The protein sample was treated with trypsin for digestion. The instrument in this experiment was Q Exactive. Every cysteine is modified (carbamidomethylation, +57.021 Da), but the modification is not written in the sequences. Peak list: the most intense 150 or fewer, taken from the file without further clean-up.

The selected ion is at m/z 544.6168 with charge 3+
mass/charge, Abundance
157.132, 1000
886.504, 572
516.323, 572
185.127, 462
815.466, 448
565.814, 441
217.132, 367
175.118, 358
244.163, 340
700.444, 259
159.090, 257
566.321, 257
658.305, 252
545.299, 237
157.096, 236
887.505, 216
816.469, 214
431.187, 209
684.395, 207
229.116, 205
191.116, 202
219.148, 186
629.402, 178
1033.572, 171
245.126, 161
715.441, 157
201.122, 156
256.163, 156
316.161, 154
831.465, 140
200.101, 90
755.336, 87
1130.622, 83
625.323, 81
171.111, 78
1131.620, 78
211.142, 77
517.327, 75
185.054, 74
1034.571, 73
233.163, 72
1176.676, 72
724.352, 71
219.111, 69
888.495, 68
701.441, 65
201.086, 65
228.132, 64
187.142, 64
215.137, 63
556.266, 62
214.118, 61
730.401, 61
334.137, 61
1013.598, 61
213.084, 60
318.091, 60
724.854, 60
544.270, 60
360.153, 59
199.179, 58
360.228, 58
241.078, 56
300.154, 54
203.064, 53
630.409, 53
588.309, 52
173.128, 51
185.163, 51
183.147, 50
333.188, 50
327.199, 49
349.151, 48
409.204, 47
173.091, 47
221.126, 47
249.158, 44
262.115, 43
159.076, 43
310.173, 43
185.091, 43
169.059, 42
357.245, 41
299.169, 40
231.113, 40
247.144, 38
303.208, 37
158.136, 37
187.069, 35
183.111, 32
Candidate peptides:
  ALDSDPFADAIGGVKR [confident]
Mods: none; Formula: C71H114N20O24; Monoisotopic mass: 1630.8315 Da; Precursor error: -1.8 ppm; Share of listed intensity explained: 69%; Bond coverage: 11 of 15; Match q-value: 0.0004; Neutral mass: 1630.829 Da
Annotated peaks:
y1 +R: 175.12
y2 +K: 303.21
y5 +GGV: 516.32
y6 +I: 629.40
y7 +A: 700.44
y8 +D: 815.47
y9 +A: 886.50
y10 +F: 1033.57
y11 +P: 1130.62
y11 2+: 565.81
y14 2+ +DSD: 724.35
b2 +AL: 185.13
b3 +D: 300.15
a2: 157.13
internal-GV: 157.10
internal-AD-CO: 159.08
internal-IG: 171.11
internal-DS-H2O: 185.05
internal-DP-CO: 185.09
internal-AD: 187.07
internal-FA-CO: 191.12
internal-LD-CO: 201.12
internal-DS: 203.06
internal-DP: 213.08
internal-GGV: 214.12
internal-PF-CO: 217.13
internal-FA: 219.11
internal-IGG: 228.13
internal-LD: 229.12
internal-PF: 245.13
internal-AIGG: 299.17
internal-PFA: 316.16
internal-DSD: 318.09
internal-IGGV: 327.20
internal-FAD: 334.14
internal-DPF: 360.15
internal-DPFA: 431.19
a2 iso1: 158.14
y5 iso1: 517.33
y11 2+ iso1: 566.32
y6 iso1: 630.41
y7 iso1: 701.44
y14 2+ iso1: 724.85
y8 iso1: 816.47
y9 iso1: 887.51
y10 iso1: 1034.57
y11 iso1: 1131.62